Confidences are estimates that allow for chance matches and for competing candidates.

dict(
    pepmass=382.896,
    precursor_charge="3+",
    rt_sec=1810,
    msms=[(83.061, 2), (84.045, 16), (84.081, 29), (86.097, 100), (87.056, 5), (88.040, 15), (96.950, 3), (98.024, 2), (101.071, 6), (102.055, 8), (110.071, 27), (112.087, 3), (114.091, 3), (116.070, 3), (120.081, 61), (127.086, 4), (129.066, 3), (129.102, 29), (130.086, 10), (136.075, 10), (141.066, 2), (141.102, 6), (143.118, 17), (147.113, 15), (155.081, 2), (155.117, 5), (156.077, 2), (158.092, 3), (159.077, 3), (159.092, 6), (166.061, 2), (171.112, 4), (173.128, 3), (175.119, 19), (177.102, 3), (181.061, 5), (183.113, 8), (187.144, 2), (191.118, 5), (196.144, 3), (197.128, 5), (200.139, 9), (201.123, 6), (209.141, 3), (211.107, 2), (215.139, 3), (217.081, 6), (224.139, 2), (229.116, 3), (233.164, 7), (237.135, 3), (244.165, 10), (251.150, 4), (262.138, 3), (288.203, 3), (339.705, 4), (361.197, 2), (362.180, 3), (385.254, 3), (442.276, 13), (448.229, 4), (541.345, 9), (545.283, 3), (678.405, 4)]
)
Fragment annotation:
175.119  y1
288.203  y2
385.254  y3
442.276  y4
541.345  y5
678.405  y6
339.705  y6^2
158.092  y1-NH3
211.107  b2-NH3
87.056  a1
200.139  a2
84.045  immonium Q-NH3
86.097  immonium L/I
101.071  immonium Q
110.071  immonium H
112.087  immonium R-NH3
ID: NIQIHVGPLR [99%]
Formula: C51H87N17O13 | Monoisotopic mass: 1145.6669 Da | Intensity explained: 40%

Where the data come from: The protein sample was treated with trypsin for digestion. The data were collected using HCD fragmentation.